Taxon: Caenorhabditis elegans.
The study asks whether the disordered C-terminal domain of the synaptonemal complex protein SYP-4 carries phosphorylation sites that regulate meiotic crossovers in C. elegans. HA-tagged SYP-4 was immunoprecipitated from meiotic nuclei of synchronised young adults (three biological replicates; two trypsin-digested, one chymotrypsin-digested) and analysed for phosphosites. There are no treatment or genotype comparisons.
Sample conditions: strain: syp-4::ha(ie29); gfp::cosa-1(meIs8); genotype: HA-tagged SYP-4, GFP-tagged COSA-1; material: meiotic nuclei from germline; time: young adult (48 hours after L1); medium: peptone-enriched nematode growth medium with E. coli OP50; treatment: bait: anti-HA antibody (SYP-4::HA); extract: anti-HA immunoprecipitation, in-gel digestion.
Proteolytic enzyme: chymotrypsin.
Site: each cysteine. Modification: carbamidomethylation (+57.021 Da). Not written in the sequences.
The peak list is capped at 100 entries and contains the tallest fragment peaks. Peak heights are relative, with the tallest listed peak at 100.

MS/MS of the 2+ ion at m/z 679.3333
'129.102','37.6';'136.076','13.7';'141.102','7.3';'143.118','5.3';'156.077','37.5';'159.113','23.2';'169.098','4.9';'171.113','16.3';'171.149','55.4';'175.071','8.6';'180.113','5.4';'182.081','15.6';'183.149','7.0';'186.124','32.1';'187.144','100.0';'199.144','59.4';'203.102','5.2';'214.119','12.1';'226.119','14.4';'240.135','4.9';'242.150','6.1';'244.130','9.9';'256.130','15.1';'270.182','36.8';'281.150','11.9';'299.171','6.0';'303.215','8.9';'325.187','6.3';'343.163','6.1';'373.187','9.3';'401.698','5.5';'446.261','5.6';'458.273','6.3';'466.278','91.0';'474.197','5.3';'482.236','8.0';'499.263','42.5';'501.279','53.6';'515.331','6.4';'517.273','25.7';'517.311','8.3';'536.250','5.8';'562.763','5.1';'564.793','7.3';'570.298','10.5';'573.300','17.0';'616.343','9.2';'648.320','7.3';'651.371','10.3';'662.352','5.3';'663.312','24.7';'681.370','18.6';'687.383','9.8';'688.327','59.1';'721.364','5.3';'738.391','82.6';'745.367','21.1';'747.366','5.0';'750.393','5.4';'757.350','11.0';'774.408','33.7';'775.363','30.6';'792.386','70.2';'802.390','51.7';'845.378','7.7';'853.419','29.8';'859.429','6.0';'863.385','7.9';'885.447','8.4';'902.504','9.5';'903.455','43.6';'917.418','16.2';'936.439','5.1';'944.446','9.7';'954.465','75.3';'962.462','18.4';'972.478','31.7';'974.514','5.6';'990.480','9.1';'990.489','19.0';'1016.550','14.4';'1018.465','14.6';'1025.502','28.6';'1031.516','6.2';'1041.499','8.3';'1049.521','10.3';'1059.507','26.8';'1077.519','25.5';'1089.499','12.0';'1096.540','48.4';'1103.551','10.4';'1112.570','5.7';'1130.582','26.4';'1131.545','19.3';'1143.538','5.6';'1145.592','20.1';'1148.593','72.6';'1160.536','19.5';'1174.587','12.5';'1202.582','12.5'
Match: TISRDDSKSSVY (confidence 99%)
Modified residues: none
Formula: C56H92N16O23
Bond coverage: 9 of 11
Order not shown by the fragments: T1-I2, S3-R4
Fragment annotation:
182.081: y1
281.150: y2
1143.538: y10
458.273: b4
573.300: b5
688.327: b6
775.363: b7
903.455: b8
990.489: b9
1077.519: b10
757.350: b7-H2O
885.447: b8-H2O
972.478: b9-H2O
1059.507: b10-H2O
187.144: a2
747.366: a7
1049.521: a10
474.197: int(SRDD)
136.076: immonium Y